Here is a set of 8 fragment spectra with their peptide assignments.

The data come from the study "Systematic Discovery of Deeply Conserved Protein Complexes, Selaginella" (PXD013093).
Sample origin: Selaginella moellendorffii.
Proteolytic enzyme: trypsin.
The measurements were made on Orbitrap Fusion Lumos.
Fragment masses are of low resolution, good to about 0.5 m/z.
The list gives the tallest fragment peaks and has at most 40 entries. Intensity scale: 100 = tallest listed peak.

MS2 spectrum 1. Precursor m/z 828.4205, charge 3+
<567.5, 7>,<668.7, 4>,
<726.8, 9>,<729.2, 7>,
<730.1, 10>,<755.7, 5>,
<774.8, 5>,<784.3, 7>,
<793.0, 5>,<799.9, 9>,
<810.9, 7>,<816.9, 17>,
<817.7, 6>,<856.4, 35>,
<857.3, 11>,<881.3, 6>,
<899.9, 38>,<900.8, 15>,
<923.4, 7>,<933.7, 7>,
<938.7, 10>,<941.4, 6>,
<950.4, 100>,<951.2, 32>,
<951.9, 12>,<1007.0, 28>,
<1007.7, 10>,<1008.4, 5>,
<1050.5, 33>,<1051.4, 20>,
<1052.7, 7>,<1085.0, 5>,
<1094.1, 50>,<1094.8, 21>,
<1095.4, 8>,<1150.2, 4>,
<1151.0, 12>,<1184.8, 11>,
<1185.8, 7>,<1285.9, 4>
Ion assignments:
  933.7 y8
  726.8 y13++
  856.4 y16++
  899.9 y17++
  950.4 y18++
  1007.0 y19++
  1050.5 y20++
  1150.2 y22++
Interpretation: SPLSSITSGSDGGYQLSLFEGKPR - 90%
Molecular formula: C108H171N29O38
Precursor error: +2.3 ppm
Measured neutral mass: 2482.240 Da
Residues whose order the peaks leave open: S1-P2, L3-S4, G9-D11, G12-L16, S17-R24

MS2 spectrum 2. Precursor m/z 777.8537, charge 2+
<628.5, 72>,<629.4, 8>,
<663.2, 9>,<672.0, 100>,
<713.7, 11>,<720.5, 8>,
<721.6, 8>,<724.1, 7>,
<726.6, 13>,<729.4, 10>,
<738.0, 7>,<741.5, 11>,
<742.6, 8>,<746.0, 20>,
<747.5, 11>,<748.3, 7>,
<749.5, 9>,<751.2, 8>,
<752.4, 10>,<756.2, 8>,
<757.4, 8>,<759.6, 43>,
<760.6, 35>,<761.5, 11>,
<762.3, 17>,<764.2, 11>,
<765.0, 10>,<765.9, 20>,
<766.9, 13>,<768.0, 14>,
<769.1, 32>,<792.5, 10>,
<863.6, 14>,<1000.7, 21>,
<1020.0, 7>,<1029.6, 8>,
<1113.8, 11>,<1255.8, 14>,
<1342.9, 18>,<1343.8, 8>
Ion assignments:
  1029.6 y8
  628.5 y10++
  672.0 y11++
  769.1 p-H2O++
Interpretation: IVSPEAM(+15.99)EDYEQK - 90%
Molecular formula: C66H103N15O26S
Precursor error: +0.6 ppm
Measured neutral mass: 1553.693 Da
Residues whose order the peaks leave open: I1-V2, P4-E5, A6-K13

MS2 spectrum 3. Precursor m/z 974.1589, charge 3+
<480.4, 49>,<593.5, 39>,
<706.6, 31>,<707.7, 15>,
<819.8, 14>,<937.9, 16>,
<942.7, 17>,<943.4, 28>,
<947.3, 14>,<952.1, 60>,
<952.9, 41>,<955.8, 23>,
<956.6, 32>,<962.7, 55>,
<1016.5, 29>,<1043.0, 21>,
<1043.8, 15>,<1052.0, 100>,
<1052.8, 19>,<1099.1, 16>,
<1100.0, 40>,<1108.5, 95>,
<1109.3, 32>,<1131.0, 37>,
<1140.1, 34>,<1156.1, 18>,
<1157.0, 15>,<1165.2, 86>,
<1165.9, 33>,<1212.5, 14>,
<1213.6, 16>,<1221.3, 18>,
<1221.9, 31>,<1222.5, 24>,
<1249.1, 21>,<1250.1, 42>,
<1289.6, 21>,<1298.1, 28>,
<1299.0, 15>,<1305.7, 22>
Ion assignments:
  480.4 y4
  593.5 y5
  706.6 y6
  1221.9 y11
  1298.1 y24++
  942.7 b19++
  1016.5 b20++
  1052.0 b21++
  1221.3 b24++
  1250.1 b25++
  1099.1 b22-H2O++
  1212.5 b24-H2O++
  819.8 y15++ or y7
  1108.5 y10 or b22++
  707.7 y6 M+1
Interpretation: GVAVTNTPDVLTDETADLAM(+15.99)ALLLGTM(+15.99)R - 90%
Molecular formula: C123H210N32O45S2
Precursor error: -0.7 ppm
Measured neutral mass: 2919.455 Da
Residues whose order the peaks leave open: G1-V4, T5-D17, L18-A19, T26-R28

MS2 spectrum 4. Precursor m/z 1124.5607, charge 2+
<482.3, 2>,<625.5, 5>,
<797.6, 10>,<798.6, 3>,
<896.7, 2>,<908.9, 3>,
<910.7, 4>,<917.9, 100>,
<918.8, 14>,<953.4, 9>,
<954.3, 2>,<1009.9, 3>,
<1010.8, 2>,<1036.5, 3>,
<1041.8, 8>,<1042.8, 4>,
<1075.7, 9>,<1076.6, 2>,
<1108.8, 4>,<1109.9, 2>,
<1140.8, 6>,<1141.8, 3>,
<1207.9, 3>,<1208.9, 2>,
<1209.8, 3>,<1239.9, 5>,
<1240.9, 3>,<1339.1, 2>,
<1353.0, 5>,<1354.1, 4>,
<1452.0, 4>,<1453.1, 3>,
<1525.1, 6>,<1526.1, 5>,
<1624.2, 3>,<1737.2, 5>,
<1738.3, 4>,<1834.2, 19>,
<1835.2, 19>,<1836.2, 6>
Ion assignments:
  625.5 y4
  797.6 y6
  910.7 y7
  1041.8 y8
  1140.8 y9
  1239.9 y10
  1353.0 y11
  1525.1 y13
  1737.2 y15
  1834.2 y16
  917.9 y16++
  953.4 y17++
  896.7 b9
  1009.9 b10
  1108.8 b11
  1207.9 b12
  1339.1 b13
  1452.0 b14
  1624.2 b16
  908.9 y16-H2O++
  798.6 y6 M+1
  1010.8 b10 M+1
  1042.8 y8 M+1
  1109.9 b11 M+1
  1141.8 y9 M+1
  1208.9 b12 M+1
  1240.9 y10 M+1
  1354.1 y11 M+1
  1453.1 b14 M+1
  1526.1 y13 M+1
  1738.3 y15 M+1
  1835.2 y16 M+1
Interpretation: VPFAPPDGDIVVMIGDWYTR - 99%
Molecular formula: C105H154N24O29S
Precursor error: +1.5 ppm
Measured neutral mass: 2247.107 Da
Residues whose order the peaks leave open: V1-F3, P6-D7, G8-D9, G15-D16, W17-R20

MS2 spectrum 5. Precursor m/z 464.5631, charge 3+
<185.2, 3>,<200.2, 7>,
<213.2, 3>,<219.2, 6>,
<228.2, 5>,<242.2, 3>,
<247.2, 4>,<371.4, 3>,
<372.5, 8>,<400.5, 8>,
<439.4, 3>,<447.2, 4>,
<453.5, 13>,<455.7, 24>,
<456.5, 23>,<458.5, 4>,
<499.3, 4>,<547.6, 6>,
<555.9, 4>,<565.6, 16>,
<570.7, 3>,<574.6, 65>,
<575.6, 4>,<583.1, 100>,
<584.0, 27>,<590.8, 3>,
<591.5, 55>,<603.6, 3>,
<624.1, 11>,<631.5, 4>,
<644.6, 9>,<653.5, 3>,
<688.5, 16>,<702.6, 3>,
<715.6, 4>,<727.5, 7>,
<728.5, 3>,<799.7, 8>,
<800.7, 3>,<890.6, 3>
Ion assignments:
  453.5 y8++
  547.6 y10++
  583.1 y11++
  228.2 b2
  200.2 a2
Interpretation: NIAMGYVSTGNHK - 95%
Molecular formula: C59H94N18O19S
Precursor error: +0.8 ppm
Measured neutral mass: 1390.667 Da
Residues whose order the peaks leave open: N1-I2, M4-G5, Y6-K13

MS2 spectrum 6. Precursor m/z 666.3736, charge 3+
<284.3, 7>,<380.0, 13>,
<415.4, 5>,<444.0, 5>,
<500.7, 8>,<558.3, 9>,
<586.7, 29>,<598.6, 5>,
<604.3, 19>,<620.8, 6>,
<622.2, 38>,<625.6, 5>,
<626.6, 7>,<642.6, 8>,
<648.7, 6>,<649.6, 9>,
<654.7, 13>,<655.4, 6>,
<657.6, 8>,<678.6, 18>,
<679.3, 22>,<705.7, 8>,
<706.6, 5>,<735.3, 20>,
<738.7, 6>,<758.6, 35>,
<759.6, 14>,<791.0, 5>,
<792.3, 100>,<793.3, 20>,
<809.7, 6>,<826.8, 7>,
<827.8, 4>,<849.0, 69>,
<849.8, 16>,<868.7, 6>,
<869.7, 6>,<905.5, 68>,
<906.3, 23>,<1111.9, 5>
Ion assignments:
  758.6 y7
  380.0 y7++
  444.0 y8++
  500.7 y9++
  558.3 y10++
  586.7 y11++
  622.2 y12++
  678.6 y13++
  735.3 y14++
  792.3 y15++
  849.0 y16++
  905.5 y17++
  642.6 b6
  826.8 b8
  1111.9 b11
  620.8 b12++
  868.7 y8-H2O
  284.3 b3-H2O
  625.6 b6-NH3
  738.7 b7-NH3
  809.7 b8-NH3
  759.6 y7 M+1
  827.8 b8 M+1
Interpretation: STLLNLLAGDLKPTQGEAR - 99%
Molecular formula: C86H149N25O29
Precursor error: +1.8 ppm
Measured neutral mass: 1996.099 Da
Residues whose order the peaks leave open: S1-T2, P13-R19

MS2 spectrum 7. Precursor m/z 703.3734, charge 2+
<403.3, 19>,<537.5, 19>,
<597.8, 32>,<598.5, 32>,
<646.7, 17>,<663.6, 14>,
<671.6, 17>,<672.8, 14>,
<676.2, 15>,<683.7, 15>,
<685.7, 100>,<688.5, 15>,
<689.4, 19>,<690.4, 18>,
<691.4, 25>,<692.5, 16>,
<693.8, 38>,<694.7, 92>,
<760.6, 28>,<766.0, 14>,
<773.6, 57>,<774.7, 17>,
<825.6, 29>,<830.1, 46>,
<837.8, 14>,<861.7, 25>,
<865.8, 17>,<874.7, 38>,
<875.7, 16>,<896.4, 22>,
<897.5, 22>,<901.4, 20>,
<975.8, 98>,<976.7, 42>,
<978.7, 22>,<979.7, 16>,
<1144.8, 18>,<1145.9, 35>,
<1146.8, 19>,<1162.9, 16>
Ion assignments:
  773.6 y7
  874.7 y8
  975.8 y9
  1145.9 y11
  1162.9 b11
  1144.8 b11-H2O
  403.3 a4
  694.7 p-H2O++
  774.7 y7 M+1
  875.7 y8 M+1
  976.7 y9 M+1
  1146.8 y11 M+1
Interpretation: MEGITTPVYGIPK - 99%
Molecular formula: C64H104N14O19S
Precursor error: -0.0 ppm
Measured neutral mass: 1404.732 Da
Residues whose order the peaks leave open: M1-E2, G3-I4, P7-I11, P12-K13

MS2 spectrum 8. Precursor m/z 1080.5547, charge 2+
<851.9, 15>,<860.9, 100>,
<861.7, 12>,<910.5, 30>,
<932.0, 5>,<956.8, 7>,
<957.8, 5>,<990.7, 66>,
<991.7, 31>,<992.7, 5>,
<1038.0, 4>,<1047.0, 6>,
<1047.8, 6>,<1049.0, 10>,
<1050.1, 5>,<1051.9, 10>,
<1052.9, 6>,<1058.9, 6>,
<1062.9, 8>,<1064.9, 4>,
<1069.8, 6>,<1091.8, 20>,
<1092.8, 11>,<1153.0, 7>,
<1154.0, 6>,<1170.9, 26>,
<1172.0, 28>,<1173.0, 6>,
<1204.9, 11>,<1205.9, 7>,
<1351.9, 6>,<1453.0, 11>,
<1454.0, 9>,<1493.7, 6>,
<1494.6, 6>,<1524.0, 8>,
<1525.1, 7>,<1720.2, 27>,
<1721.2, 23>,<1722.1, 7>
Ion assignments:
  990.7 y8
  1091.8 y9
  1204.9 y10
  1351.9 y11
  1453.0 y12
  1524.0 y13
  1720.2 y15
  860.9 y15++
  956.8 b9
  1069.8 b10
  1170.9 b11
  851.9 y15-H2O++
  1051.9 b10-H2O
  1153.0 b11-H2O
  957.8 b9 M+1
  991.7 y8 M+1
  1092.8 y9 M+1
  1154.0 b11-H2O M+1
  1205.9 y10 M+1
  1454.0 y12 M+1
  1525.1 y13 M+1
  1721.2 y15 M+1
Interpretation: DLIVPVATM(+15.99)LTPNQFEAER - 90%
Molecular formula: C95H154N24O31S
Precursor error: +0.7 ppm
Measured neutral mass: 2159.095 Da
Residues whose order the peaks leave open: D1-V4, P5-V6, P12-R19